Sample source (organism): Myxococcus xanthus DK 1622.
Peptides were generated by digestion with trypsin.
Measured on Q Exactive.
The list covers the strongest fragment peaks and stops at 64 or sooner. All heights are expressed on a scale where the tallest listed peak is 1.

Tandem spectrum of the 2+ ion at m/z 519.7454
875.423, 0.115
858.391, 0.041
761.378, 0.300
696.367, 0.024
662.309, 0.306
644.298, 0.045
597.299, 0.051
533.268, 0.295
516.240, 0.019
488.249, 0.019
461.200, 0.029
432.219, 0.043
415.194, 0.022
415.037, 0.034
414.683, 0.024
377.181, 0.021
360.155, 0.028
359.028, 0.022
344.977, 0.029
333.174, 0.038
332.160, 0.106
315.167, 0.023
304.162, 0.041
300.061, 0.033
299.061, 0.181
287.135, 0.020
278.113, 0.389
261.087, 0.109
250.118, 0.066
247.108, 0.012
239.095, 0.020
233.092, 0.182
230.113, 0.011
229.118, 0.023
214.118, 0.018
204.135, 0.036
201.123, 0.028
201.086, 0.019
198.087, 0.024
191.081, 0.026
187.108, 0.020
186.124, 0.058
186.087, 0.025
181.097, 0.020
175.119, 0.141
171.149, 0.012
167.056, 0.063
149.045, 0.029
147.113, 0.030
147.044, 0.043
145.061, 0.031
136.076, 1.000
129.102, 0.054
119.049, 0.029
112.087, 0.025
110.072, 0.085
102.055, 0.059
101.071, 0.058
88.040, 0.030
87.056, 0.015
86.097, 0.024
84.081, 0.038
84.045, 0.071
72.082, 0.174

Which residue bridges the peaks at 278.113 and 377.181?
Difference 99.068, in line with valine (V) (residue mass 99.068).

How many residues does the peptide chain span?
8 amino acid residues.

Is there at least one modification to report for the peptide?
No, none to report.

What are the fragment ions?
136.08 Y immonium, 278.11 b2, 662.31 y5, 761.38 y6, 533.27 y4, 72.08 V immonium, 175.12 y1, 875.42 y7, 261.09 b2-NH3, 84.05 E-H2O immonium, 250.12 a2, 102.06 E immonium, 186.12 internal-NV-CO, 101.07 Q immonium, 644.30 y5-H2O, 432.22 y3, 304.16 y2, 858.39 y7-NH3, 201.12 internal-VE-CO, 360.16 b3-NH3, 112.09 R-NH3 immonium, 229.12 internal-VE, 415.19 y3-NH3, 377.18 b3, 287.14 y2-NH3, 516.24 y4-NH3, 214.12 internal-NV, 87.06 N immonium, 230.11 internal-TQ

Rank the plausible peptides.
1. YNVETQER (prob. 99%)

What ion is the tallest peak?
At m/z 136.076: Y immonium, corresponding to the immonium ion of tyrosine.